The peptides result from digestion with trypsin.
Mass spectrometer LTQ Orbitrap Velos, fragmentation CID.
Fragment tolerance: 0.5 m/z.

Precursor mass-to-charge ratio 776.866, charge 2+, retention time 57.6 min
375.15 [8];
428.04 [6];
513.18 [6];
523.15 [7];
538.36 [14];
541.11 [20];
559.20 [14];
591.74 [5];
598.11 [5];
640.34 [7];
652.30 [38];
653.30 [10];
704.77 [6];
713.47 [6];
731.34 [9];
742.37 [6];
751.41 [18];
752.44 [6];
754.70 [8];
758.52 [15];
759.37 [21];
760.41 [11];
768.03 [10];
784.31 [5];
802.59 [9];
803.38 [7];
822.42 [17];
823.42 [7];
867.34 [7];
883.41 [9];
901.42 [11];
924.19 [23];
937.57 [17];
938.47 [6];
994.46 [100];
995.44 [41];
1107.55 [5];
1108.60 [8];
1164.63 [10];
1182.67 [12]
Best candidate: GSEDGIGDAVNYISR [99%]
Modifications: none; Theoretical neutral mass: 1551.7165 Da; Share of listed intensity explained: 73%; Bond coverage: 11 of 14; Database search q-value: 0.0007; Precursor neutral mass: 1551.717 Da
Fragment annotation:
- y(3), 375.15
- b(5)-H2O, 428.04
- y(4), 538.36
- b(6)-H2O, 541.11
- b(6), 559.20
- b(7)-H2O, 598.11
- y(12)++, 640.34
- y(5), 652.30
- y(5) isotope, 653.30
- y(13)++, 704.77
- b(8), 731.34
- y(6), 751.41
- y(6) isotope, 752.44
- prec-H2O++, 768.03
- b(9)-H2O, 784.31
- y(7), 822.42
- y(7) isotope, 823.42
- b(10)-H2O, 883.41
- b(10), 901.42
- y(8), 937.57
- y(8) isotope, 938.47
- y(9), 994.46
- y(9) isotope, 995.44
- y(10), 1107.55
- y(11), 1164.63